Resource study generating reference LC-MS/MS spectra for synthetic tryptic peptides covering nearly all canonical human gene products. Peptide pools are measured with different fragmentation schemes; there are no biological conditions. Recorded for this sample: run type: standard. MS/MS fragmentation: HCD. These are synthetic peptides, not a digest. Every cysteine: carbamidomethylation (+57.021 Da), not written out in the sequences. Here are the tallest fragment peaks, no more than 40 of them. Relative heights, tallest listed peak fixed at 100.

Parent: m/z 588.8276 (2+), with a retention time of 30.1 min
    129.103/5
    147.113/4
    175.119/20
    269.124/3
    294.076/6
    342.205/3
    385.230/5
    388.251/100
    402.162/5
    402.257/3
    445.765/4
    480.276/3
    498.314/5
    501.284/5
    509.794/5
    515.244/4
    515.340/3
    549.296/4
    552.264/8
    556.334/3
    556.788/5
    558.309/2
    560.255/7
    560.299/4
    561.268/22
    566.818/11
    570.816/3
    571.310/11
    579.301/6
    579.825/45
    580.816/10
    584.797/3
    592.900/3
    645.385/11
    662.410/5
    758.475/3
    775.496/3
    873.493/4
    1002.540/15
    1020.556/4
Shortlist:
- GTQDLFLARR (high)
Modified residues: none; Backbone bonds with an ion: 7 of 9; Measured neutral mass: 1175.641 Da
Matched peaks:
175.119: y_1
269.124: b_3-18
385.230: y_3-17
388.251: y_6^2
402.162: b_4
402.257: y_3
445.765: y_7^2
498.314: y_4-17
501.284: y_8-17^2
509.794: y_8^2
515.244: b_5
515.340: y_4
579.825: parent-18^2
645.385: y_5-17
662.410: y_5
758.475: y_6-17
775.496: y_6
873.493: y_7-17
1002.540: b_9